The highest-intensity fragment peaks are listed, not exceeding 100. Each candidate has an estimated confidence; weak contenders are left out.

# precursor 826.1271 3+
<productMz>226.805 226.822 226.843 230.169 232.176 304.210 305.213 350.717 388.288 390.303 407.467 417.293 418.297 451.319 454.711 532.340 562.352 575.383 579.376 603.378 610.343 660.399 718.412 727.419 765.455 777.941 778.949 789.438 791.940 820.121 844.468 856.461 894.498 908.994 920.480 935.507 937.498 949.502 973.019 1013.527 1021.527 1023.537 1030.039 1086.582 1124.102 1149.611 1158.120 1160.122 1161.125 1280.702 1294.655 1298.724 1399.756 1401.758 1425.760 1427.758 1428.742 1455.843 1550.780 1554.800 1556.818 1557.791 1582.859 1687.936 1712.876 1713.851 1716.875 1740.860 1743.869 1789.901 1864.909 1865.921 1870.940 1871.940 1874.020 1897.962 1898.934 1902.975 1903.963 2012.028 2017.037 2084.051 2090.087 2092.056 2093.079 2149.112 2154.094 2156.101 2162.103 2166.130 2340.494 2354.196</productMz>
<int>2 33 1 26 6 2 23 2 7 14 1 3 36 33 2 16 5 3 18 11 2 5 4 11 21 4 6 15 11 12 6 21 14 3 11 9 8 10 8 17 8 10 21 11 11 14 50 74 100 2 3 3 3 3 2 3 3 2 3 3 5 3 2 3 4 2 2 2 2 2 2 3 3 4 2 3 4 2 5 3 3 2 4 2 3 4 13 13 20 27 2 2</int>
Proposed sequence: (+304.21)-INAGEMTK(+304.21)EEWQK(+304.21)
Confidence: near certain, 99%
Other candidates: none found
Modified residues: a TMTpro tag on the N-terminus, a TMTpro tag on K8 and a TMTpro tag on K13
Precursor mass error: -0.8 ppm
Matched intensity: 42%
Cleavages seen: 12 of 12
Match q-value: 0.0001
Precursor neutral mass: 2475.359 Da
Order not fixed by the main ion series: none
Peak annotations:
mz,ion
418.297,b1
451.319,y1
305.213,cleaved tag
765.455,y3
1030.039,y12++
856.461,b10++
579.376,y2
1013.527,b12++
532.340,b2
789.438,b5
894.498,y4
390.303,a1
820.121,parent-H2O+++
603.378,b3
791.940,b9++
920.480,b6
727.419,b8++
1023.537,y5
949.502,b11++
937.498,y10++
973.019,y11++
1021.527,b7
844.468,y8++
778.949,y7++
660.399,b4
562.352,y2-NH3
718.412,b8-H2O++
575.383,a3
1687.936,y8
908.994,y9++
1455.843,y6
1582.859,b9

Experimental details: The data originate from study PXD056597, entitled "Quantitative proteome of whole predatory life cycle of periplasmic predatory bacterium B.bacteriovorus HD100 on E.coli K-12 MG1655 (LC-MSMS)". Sample species: Bdellovibrio bacteriovorus HD100. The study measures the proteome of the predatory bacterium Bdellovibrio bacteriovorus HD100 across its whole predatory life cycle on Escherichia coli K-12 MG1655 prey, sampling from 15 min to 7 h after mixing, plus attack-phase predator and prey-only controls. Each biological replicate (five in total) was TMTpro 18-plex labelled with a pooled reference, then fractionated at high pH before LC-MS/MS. Conditions of this sample: strain: HD100 and K-12 MG1655; material: cell pellet; genotype: wild type; medium: Ca/HEPES buffer. The protease here was trypsin. Acquired on Orbitrap Fusion Lumos.